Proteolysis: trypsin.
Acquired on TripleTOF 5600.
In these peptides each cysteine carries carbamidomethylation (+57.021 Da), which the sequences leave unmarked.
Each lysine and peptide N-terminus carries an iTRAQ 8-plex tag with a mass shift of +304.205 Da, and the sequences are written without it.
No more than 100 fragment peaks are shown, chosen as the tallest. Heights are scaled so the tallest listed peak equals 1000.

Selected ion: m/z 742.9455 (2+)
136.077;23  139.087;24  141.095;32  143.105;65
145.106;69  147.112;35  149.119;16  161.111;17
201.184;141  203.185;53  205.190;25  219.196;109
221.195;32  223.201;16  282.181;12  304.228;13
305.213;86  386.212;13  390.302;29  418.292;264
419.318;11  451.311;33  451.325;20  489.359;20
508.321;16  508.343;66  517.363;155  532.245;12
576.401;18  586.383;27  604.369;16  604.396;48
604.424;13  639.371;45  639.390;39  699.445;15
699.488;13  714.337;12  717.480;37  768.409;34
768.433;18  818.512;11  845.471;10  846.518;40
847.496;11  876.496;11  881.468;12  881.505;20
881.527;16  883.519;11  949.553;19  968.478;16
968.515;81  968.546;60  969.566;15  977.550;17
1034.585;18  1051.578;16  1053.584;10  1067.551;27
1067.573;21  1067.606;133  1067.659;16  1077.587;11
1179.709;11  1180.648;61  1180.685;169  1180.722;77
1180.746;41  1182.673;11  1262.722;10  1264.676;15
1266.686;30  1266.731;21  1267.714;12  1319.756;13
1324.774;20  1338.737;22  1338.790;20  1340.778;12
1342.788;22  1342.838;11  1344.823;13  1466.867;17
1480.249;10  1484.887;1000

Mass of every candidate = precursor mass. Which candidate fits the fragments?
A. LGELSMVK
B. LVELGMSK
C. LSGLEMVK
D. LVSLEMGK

LVSLEMGK, listed as D.

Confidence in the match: secure, 99%
Assigned peaks: whole tag at 305.21, a(1) at 390.30, b(1) at 418.29, y(1) at 451.33, y(2) at 508.34, b(2) at 517.36, a(3) at 576.40, b(3)-H2O at 586.38, b(3) at 604.40, y(3) at 639.37, b(4) at 717.48, y(4) at 768.43, b(5) at 846.52, y(5) at 881.51, y(6) at 968.55, b(6) at 977.55, b(7) at 1034.59, y(7) at 1067.61, precursor at 1484.89